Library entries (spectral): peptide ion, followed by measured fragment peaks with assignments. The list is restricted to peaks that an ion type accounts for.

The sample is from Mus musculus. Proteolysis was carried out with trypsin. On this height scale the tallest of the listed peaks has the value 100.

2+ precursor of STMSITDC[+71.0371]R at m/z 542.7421
86.10 32 L/I immonium
104.05 100 M immonium
158.09 8 y1-NH3
161.09 29 a2
171.08 19 b2-H2O
175.12 26 y1
189.09 45 b2
191.09 8 int. MS-CO
201.07 7 int. MS-H2O
219.08 12 int. MS
302.12 17 b3-H2O
349.16 90 y2
389.15 18 b4-H2O
464.19 12 y3
565.24 52 y4
678.32 19 y5
765.35 72 y6
896.39 33 y7
ID confidence: 99%

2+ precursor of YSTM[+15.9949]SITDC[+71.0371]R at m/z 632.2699
136.07 100 Y immonium
175.12 25 y1
349.16 81 y2
565.24 50 y4
678.32 32 y5
765.35 83 y6
ID confidence: 99%

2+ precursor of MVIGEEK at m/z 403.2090
72.08 10 V immonium
84.04 8 E-H2O immonium
84.08 19 K-NH3 immonium
86.10 40 L/I immonium
104.05 51 M immonium
129.10 43 y1-H2O
130.09 7 y1-NH3
147.11 10 y1
171.11 6 int. IG
187.07 6 int. GE
203.12 100 a2
231.12 22 b2
258.14 7 y2-H2O
276.15 17 y2
316.11 4 int. GEE
387.19 6 y3-H2O
429.20 5 int. IGEE
462.22 21 y4
575.30 41 y5
674.37 8 y6
ID confidence: 98%

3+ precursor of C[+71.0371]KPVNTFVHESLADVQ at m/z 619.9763
130.05 69 y1-NH3
147.06 13 a1
147.08 100 y1
169.13 4 int. PV-CO
183.11 29 int. SL-H2O
197.13 2 int. PV
201.12 2 int. SL
229.12 3 y2-NH3
246.14 11 y2
267.11 2 int. HE
286.12 20 b2-NH3
303.15 30 b2
311.17 3 int. PVN
412.22 2 int. PVNT
549.28 2 b9++
613.80 4 b10++
648.31 2 b11-H2O++
657.32 7 b11++
704.85 4 b12-H2O++
705.35 5 b12-NH3++
713.85 2 b12++
714.37 2 b6
806.90 16 b14++
960.49 4 b8
1097.54 2 b9
1409.70 2 b12-NH3
ID confidence: 98%